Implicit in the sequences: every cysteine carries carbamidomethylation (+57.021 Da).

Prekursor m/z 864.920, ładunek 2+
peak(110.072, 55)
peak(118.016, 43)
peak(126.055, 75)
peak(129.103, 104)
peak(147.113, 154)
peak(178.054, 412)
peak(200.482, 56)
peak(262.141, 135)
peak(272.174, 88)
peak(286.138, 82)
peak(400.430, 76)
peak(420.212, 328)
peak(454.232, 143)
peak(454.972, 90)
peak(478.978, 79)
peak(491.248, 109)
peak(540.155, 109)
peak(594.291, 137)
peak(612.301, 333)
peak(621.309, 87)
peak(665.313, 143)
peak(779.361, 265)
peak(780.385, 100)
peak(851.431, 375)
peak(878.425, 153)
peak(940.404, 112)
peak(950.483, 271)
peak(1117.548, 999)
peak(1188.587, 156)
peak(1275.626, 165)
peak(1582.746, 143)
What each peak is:
mz,ion
1117.548,y12
851.431,b10
612.301,b7
420.212,y4
779.361,y8
1275.626,y14
1188.587,y13
147.113,y1
878.425,y9
665.313,y7
1582.746,b18
454.232,b5
594.291,b7-H2O
262.141,y2
491.248,y5
129.103,y1-H2O
780.385,b9
Leading candidate: PPSTASAPAAVNSSASADK (0.90)
Chemical formula: C71H117N21O29
Monoisotopic mass: 1727.8326 Da
Matched intensity: 71%
Backbone bonds with an ion: 11 of 18
Protein: Poly [ADP-ribose] polymerase 1 (PARP1, P09874)
Protein positions: 370-388
Organism: Homo sapiens
Neutral mass: 1727.825 Da
Residues the ladder does not order: P1-A5, P8-A9, S16-A17

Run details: The sample material stems from Homo sapiens. Recorded for this sample: strain: HEK293T; material: cells; method: Q Exactive, data-dependent MS/MS. The fragmentation method was HCD.